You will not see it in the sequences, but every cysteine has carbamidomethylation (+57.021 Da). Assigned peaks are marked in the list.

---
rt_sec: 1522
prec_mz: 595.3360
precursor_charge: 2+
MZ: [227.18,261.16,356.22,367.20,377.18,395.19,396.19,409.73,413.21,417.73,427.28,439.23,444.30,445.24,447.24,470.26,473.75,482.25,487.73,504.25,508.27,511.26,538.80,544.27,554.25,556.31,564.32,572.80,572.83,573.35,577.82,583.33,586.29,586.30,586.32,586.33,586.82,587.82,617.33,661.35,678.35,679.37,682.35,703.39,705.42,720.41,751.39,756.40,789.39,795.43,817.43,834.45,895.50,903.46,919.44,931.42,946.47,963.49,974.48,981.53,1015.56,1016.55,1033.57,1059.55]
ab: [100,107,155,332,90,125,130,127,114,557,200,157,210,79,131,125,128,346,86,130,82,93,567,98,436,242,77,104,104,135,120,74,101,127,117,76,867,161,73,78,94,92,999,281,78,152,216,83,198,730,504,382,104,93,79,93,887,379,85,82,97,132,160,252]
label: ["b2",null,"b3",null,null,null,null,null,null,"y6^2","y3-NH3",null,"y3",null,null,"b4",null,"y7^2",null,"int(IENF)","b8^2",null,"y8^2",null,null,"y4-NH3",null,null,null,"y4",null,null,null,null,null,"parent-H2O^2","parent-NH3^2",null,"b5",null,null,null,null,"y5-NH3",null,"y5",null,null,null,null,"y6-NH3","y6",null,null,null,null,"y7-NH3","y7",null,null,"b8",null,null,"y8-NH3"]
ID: LIENFEIRR (99%)
Formula: C53H88N16O15; Error: -3.4 ppm; Intensity explained: 51%; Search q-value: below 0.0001

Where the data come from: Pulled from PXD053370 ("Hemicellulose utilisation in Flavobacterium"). Taxon: Flavobacterium sp. F52. Cleaved with trypsin. Spectrometer: Orbitrap Fusion.